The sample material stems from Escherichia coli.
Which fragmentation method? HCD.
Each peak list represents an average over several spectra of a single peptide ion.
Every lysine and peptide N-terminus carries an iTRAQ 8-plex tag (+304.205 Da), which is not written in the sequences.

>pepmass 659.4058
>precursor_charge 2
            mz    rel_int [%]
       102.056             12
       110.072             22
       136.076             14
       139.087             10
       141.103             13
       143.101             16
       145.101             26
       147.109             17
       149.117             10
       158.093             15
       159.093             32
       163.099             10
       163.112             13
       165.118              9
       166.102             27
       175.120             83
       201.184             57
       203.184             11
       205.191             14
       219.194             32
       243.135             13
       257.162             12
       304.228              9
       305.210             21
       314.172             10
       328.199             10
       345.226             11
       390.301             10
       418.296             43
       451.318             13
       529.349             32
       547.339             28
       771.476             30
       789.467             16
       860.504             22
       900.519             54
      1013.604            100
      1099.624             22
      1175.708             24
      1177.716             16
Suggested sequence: IEIEAIAVR
Assignment confidence: 0.65
Other candidates: LEIEAIAVR, probability 0.35
The sequence fits with Ile and with Leu.
Explained peaks, assuming the first: 175.120 -> y1 | 900.519 -> y8 | 418.296 -> b1 | 529.349 -> y5 | 771.476 -> y7 | 547.339 -> b2 | 860.504 -> b5 | 305.210 -> tag ion | 789.467 -> b4 | 158.093 -> y1-NH3 | 257.162 -> y2-NH3 | 102.056 -> imm(E) | 345.226 -> y3 | 328.199 -> y3-NH3 | 390.301 -> a1 | 314.172 -> int IEA